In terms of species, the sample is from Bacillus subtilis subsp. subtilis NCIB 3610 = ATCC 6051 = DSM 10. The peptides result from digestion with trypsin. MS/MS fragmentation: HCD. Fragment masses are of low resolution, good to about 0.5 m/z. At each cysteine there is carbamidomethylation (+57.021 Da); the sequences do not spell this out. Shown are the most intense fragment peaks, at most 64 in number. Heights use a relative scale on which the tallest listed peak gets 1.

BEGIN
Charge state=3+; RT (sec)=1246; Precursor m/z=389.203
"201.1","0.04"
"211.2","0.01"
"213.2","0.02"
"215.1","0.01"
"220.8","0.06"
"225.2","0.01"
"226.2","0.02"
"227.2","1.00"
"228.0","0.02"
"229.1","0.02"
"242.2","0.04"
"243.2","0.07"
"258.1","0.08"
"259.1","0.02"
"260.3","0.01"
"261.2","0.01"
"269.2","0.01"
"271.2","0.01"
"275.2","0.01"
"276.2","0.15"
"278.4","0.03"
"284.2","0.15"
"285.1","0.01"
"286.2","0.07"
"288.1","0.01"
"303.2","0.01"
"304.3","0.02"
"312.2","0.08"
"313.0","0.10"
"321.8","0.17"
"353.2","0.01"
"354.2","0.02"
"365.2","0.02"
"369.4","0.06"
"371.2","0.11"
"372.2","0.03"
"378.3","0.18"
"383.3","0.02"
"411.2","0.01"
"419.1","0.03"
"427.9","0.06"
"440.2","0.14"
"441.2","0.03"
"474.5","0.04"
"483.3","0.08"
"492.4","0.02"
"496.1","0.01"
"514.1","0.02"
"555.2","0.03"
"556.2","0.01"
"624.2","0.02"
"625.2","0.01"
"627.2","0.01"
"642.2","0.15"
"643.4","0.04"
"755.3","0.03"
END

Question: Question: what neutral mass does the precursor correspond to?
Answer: Neutral mass: 1164.587 Da; formula: (m/z − 1.00728) × 3.

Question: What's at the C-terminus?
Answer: Lysine [K].

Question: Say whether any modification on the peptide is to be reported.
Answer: Yes, it is modified: cyclisation to pyroglutamate on the N-terminus.

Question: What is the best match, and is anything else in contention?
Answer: {"[Gln->pyro-Glu]-QAEVISDHRK": "confident, 99%"}

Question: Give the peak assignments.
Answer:
220.8: y(3)(2+)
284.2: a(3)
286.2: y(2)-NH3
312.2: b(3)
313.0: y(5)-H2O(2+) or y(5)-NH3(2+)
321.8: y(5)(2+)
378.3: y(6)(2+)
427.9: y(7)(2+)
440.2: y(3)
441.2: y(3) M+1
483.3: y(8)-H2O(2+)
555.2: y(4)
556.2: y(4) M+1
642.2: y(5)
643.4: y(5) M+1
755.3: y(6)

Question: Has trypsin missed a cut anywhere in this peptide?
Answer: 1 left uncut: after R9.